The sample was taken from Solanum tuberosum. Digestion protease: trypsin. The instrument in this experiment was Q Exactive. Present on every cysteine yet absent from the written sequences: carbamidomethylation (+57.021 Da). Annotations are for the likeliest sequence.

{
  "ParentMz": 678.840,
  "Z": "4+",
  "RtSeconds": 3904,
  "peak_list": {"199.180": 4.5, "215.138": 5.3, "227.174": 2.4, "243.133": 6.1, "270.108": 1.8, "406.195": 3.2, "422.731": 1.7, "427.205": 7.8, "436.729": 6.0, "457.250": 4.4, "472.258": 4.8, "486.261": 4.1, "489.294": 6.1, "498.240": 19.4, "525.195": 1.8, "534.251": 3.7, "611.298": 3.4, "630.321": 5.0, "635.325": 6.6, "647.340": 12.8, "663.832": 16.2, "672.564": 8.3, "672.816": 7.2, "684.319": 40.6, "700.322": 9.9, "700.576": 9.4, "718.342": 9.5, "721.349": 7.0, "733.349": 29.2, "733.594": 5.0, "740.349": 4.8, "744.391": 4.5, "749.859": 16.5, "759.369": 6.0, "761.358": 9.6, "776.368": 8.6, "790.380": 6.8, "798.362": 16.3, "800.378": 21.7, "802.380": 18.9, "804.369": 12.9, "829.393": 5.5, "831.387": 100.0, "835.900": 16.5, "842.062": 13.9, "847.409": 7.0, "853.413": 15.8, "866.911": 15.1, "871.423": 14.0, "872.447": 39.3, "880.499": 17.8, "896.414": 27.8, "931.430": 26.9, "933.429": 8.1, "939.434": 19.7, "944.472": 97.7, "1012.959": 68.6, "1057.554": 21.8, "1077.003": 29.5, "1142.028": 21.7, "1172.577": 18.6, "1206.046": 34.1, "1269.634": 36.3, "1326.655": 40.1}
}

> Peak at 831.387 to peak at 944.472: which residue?
The distance between the peaks is 113.085, which fits the residue mass of leucine or isoleucine (L/I), 113.084.

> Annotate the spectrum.
internal-II-CO at 199.180; a2 at 215.138; internal-II at 227.174; b2 at 243.133; internal-DGP at 270.108; y3 at 427.205; b7 2+ at 436.729; b8 2+ at 486.261; y4 at 498.240; internal-EEKF at 534.251; y10 2+ at 635.325; b5 at 647.340; y11 2+ at 663.832; y5 at 684.319; y12 2+ at 721.349; b6 at 744.391; y13 2+ at 749.859; y14 2+ at 800.378; y6 at 831.387; y15 2+ at 835.900; y16 2+ at 871.423; b7 at 872.447; y7 at 944.472; y8 at 1057.554; y9 at 1172.577; y10 at 1269.634; y11 at 1326.655

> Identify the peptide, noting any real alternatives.
#1 LEEKFPQVAATGDGPDIIFWAHDR (99%)